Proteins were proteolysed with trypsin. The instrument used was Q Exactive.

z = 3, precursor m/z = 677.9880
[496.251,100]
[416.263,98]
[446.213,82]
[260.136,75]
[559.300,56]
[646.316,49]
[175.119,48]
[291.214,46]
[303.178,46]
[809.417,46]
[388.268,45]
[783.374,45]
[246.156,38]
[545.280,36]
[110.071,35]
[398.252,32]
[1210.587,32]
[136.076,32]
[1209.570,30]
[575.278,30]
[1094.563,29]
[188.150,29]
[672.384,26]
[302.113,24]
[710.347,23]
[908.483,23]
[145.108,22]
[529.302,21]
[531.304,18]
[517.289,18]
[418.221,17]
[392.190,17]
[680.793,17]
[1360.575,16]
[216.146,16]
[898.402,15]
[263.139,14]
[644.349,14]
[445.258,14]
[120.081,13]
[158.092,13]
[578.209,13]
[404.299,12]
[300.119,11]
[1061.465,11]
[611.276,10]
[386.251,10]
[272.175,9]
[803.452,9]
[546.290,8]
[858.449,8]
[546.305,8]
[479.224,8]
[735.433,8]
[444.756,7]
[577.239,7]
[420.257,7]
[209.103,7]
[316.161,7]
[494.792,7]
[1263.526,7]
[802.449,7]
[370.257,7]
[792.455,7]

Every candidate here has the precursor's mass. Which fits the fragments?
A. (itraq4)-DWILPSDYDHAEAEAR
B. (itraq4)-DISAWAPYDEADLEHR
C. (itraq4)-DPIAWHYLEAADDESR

A.

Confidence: 0.99
Marked peaks:
- Imm-H, 110.071
- Imm-Y, 136.076
- cleaved tag, 145.108
- y(1)-NH3, 158.092
- y(1), 175.119
- int. HA, 209.103
- y(2), 246.156
- b(1), 260.136
- int. PSD, 300.119
- y(7)²⁺, 392.190
- a(2), 418.221
- b(2), 446.213
- a(3), 531.304
- b(3), 559.300
- y(5), 575.278
- int. PSDYD, 578.209
- y(6), 646.316
- b(4), 672.384
- y(12)²⁺, 680.793
- y(7), 783.374
- y(8), 898.402
- y(9), 1061.465
- y(11), 1263.526
- y(12), 1360.575